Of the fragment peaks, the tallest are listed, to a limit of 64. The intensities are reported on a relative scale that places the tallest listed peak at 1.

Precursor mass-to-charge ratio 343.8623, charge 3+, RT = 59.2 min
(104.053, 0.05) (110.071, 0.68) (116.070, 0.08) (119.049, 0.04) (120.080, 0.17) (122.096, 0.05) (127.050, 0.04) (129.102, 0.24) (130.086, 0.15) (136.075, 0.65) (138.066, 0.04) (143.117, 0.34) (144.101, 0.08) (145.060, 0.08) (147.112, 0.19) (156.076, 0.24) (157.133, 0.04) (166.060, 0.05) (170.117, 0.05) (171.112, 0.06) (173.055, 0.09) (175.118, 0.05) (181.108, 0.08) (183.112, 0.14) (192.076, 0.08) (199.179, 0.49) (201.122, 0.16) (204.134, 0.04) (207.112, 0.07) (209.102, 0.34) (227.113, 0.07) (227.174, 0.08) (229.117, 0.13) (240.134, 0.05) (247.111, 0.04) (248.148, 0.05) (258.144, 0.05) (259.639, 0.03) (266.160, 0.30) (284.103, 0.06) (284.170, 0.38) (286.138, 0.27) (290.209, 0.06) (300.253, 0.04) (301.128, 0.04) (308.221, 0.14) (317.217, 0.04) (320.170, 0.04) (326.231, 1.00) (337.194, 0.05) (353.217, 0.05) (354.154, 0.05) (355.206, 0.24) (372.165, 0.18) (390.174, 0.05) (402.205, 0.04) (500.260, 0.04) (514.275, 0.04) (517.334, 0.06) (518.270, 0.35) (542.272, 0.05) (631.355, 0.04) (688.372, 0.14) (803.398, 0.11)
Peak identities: imm H (110.071); imm F (120.080); y1-H2O (129.102); y1-NH3 (130.086); y1 (147.112); a2 (199.179); b2 (227.174); y4++ (259.639); y2-H2O (266.160); y2 (284.170); internal LDG (286.138); internal FSH-H2O (354.154); internal FSH (372.165); y7++ (402.205); y4-H2O (500.260); y4 (518.270); y5 (631.355); y6 (688.372); y7 (803.398)
Matches: {"LLDGLFSHK": 0.99}
Chemical formula: C48H76N12O13; Monoisotopic mass: 1028.5655 Da; Neutral mass: 1028.565 Da

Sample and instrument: Sample organism: Saccharomycopsis capsularis. The sample: strain: CBS7262; material: cells; time: vegetative growth, 3 days; medium: YPD agar. The digest was prepared with trypsin. Setup: Q Exactive, HCD.